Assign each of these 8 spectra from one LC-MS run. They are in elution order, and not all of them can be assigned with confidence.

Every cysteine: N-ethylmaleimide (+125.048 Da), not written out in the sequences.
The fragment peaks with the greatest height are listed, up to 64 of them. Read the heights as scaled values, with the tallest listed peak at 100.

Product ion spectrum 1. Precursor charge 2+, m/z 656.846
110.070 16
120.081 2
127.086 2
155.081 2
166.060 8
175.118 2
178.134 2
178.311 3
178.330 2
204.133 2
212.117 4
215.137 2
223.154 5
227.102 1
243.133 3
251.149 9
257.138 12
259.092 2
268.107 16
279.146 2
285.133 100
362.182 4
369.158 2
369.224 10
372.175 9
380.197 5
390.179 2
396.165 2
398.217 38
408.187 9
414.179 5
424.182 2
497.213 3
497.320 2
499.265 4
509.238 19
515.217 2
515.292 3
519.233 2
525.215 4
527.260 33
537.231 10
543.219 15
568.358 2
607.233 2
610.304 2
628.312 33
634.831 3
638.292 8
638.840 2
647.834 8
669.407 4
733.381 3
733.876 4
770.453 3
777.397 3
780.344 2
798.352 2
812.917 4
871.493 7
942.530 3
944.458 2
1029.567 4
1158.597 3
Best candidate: GPESATTTAKPPR, probability 90%
Modifications: none | Stretches of unproven order: G1-P2
Interpreted peaks: a2 127.086, b2 155.081, y1 175.118, y3 369.224, b5-18 424.182, y4 497.320, y10(2+) 515.292, y5 568.358, p-18(2+) 647.834, y6 669.407, y7 770.453, b9-18 798.352, y8 871.493, y9 942.530, b10 944.458, y10 1029.567, y11 1158.597

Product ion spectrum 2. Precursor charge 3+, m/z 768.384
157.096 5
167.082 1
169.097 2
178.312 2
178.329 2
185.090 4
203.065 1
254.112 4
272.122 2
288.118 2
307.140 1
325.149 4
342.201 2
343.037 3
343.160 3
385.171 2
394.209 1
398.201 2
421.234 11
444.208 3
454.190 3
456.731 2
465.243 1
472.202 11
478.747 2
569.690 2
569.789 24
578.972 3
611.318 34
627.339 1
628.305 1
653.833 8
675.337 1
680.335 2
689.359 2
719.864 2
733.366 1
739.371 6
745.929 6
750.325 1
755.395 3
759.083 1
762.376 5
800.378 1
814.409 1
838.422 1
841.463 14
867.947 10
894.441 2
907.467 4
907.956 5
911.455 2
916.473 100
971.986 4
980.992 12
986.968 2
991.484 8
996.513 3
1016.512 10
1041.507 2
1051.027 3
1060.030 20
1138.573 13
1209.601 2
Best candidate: SPSAEPPQAASQPVN[+0.9840]GTPASPRR, probability 90%
Modifications: deamidation on N15 | Stretches of unproven order: P7-Q8, A10-V14, G16-T17, P18-R23
Interpreted peaks: a2 157.096, b2-18 167.082, int(PA) 169.097, b2 185.090, b3-18 254.112, b3 272.122, int(SAE) 288.118, b4-18 325.149, y6(2+) 342.201, b4 343.160, int(PSAE) 385.171, int(PPQA) 394.209, y8(2+) 421.234, a5 444.208, b5-18 454.190, int(PPQAA) 465.243, b5 472.202, y9(2+) 478.747, y13-18(2+) 675.337, y14(2+) 719.864, y22(3+) 739.371, y15(2+) 755.395, p-18(3+) 762.376, y8 841.463, y17(2+) 867.947, y18-18(2+) 907.467, y18-17(2+) 907.956, y18(2+) 916.473, y19-18(2+) 971.986, y19(2+) 980.992, y20(2+) 1016.512, y21-18(2+) 1051.027, y21(2+) 1060.030

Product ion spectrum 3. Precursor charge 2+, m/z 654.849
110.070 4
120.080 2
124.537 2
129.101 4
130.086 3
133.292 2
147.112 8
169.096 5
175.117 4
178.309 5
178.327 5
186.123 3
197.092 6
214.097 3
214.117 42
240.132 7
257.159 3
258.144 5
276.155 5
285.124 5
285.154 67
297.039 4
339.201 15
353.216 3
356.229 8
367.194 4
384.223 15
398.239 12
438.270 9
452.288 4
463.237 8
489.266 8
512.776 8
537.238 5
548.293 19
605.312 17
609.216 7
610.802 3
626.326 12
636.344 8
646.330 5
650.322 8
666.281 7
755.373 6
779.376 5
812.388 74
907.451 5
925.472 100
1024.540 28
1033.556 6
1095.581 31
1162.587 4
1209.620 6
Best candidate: VNAVLGEHNVEK, probability 99%
Modifications: none | Stretches of unproven order: N9-V10
Interpreted peaks: immonium H 110.070, y1-18 129.101, y1-17 130.086, y1 147.112, a2 186.123, b2-17 197.092, b2 214.117, a3 257.159, y2-18 258.144, y2 276.155, b3 285.154, a4 356.229, b4-17 367.194, b4 384.223, int(NAVL) 398.239, y8(2+) 463.237, y4 489.266, y9(2+) 512.776, y10(2+) 548.293, y11(2+) 605.312, y5 626.326, p-17(2+) 646.330, y6 755.373, y7 812.388, y8-18 907.451, y8 925.472, y9 1024.540, b10 1033.556, y10 1095.581, b11 1162.587, y11 1209.620

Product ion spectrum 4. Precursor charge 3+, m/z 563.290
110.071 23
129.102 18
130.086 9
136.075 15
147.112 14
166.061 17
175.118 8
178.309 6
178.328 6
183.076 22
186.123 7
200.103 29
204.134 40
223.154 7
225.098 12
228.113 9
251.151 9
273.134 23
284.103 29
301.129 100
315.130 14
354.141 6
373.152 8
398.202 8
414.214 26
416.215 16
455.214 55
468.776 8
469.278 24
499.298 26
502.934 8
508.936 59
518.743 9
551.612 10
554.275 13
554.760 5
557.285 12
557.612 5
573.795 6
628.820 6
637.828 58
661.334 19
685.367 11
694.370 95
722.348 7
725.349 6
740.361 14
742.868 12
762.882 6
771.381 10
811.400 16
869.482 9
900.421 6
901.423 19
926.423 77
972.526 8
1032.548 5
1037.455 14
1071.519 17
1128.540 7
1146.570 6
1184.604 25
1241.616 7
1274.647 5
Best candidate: YHLGANYVRPTPN[+0.9840]GK, probability 99%
Modifications: deamidation on N13 | Stretches of unproven order: G4-A5, V8-T11, P12-N13
Interpreted peaks: immonium H 110.071, y1-18 129.102, y1-17 130.086, immonium Y 136.075, y1 147.112, y2-18 186.123, y2 204.134, int(HL-28) 223.154, int(HL) 251.151, a2 273.134, b2 301.129, y4-18 398.202, b3 414.214, y4 416.215, y14(3+) 508.936, p-18(3+) 557.285, p-17(3+) 557.612, y10(2+) 573.795, y12-18(2+) 628.820, y12(2+) 637.828, y13(2+) 694.370, b13(2+) 742.868, b14(2+) 771.381, y8 869.482, b8-17 901.423, y9 1032.548, y12 1274.647

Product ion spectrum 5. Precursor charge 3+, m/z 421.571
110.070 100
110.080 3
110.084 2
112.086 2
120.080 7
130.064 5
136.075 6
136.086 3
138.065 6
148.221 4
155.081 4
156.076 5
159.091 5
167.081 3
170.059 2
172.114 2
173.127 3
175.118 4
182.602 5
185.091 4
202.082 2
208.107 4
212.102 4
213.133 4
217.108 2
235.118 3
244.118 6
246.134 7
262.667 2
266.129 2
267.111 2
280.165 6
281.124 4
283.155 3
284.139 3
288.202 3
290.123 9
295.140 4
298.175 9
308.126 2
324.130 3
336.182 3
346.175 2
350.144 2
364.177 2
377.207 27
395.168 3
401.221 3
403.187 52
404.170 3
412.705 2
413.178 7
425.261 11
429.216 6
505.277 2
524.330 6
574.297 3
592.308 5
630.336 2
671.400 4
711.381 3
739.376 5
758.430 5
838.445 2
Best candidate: QPS[-18.0106]PLSFVHLR, probability 80%; else anything else, probability 20%
Interpreted peaks: immonium H 110.070, immonium R-17 112.086, immonium F 120.080, int(PS[-18.0106]) 167.081, y1 175.118, b2-18 208.107, y3(2+) 213.133, y4(2+) 262.667, int(S[-18.0106]PL) 280.165, y2 288.202, b3 295.140, int(PLS) 298.175, y3 425.261, b5 505.277, y4 524.330, b6-18 574.297, b6 592.308, y5 671.400, a7 711.381, b7 739.376, y6 758.430, b8 838.445

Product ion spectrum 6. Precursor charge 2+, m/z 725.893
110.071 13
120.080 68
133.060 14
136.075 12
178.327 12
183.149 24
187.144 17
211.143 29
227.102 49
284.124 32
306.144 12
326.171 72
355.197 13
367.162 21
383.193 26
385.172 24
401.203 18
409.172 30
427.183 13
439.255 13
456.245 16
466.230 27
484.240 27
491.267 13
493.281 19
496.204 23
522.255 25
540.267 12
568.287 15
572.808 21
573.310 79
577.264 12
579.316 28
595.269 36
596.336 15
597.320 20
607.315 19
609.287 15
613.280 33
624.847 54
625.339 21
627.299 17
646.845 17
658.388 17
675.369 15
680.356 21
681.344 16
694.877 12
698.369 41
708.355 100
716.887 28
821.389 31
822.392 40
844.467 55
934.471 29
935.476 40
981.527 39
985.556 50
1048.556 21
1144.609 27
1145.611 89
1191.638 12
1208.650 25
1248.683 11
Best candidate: TTGPLHWELLQR, probability 99%
Modifications: none | Stretches of unproven order: P4-L5, E8-R12
Interpreted peaks: immonium H 110.071, y7(2+) 491.267, y9(2+) 596.336, b6 607.315, y10(2+) 624.847, y5 658.388, y11(2+) 675.369, p-18(2+) 716.887, y6 844.467, y7 981.527, y10 1248.683

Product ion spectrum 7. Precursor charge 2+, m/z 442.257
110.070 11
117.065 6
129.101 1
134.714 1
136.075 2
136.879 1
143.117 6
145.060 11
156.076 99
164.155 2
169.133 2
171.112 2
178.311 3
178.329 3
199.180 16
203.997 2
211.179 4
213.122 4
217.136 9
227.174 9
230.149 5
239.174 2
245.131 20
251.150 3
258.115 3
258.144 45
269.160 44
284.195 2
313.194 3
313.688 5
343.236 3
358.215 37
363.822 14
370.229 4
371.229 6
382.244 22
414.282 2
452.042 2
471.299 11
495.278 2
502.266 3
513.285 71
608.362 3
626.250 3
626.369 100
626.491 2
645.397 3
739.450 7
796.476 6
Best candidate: SGILMLIH, probability 99%
Modifications: none | Stretches of unproven order: none
Interpreted peaks: immonium H 110.070, a2 117.065, int(GI-28) 143.117, b2 145.060, y1 156.076, int(GI) 171.112, int(IL-28) 199.180, int(LM-28) 217.136, int(IL) 227.174, a3 230.149, int(LM) 245.131, y2-18 251.150, b3 258.144, y2 269.160, int(GIL) 284.195, y5(2+) 313.688, a4 343.236, int(ILM) 358.215, y6(2+) 370.229, b4 371.229, y3 382.244, int(ILML) 471.299, b5 502.266, y4 513.285, y5 626.369, y6 739.450, y7 796.476

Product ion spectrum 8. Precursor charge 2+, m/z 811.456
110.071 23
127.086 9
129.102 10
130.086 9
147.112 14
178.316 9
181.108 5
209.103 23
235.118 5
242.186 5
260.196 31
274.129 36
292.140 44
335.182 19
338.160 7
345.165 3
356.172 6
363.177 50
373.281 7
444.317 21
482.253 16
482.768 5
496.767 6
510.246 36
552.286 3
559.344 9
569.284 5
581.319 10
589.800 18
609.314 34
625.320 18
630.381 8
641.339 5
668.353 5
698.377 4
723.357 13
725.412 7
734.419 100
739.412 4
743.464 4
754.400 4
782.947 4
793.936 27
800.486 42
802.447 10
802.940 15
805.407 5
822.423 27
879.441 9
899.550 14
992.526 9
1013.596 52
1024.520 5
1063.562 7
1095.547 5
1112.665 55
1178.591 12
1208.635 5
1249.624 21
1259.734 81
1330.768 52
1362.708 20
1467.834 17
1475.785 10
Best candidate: GPHAFVNVGLADAILK, probability 99%
Modifications: none | Stretches of unproven order: none
Interpreted peaks: immonium H 110.071, a2 127.086, y1-18 129.102, y1-17 130.086, y1 147.112, int(HA-28) 181.108, int(HA) 209.103, int(PH) 235.118, y2-18 242.186, y2 260.196, b3-18 274.129, b3 292.140, a4 335.182, b4-18 345.165, int(HAF) 356.172, b4 363.177, y3 373.281, y4 444.317, a5 482.253, b10(2+) 496.767, b5 510.246, y5 559.344, a6 581.319, b12(2+) 589.800, b6 609.314, b13(2+) 625.320, y6 630.381, b7 723.357, y14-18(2+) 725.412, y14(2+) 734.419, y7 743.464, y15(2+) 782.947, y8 800.486, p-18(2+) 802.447, p-17(2+) 802.940, b8 822.423, b9 879.441, y9 899.550, b10 992.526, y10 1013.596, b11 1063.562, y11 1112.665, b12 1178.591, b13 1249.624, y12 1259.734, y13 1330.768, b14 1362.708, y14 1467.834, b15 1475.785

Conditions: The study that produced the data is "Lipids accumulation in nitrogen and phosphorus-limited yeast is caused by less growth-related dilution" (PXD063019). The study's record names Yarrowia lipolytica and Rhodotorula toruloides. Protein cleavage by trypsin. Precursors were fragmented using HCD.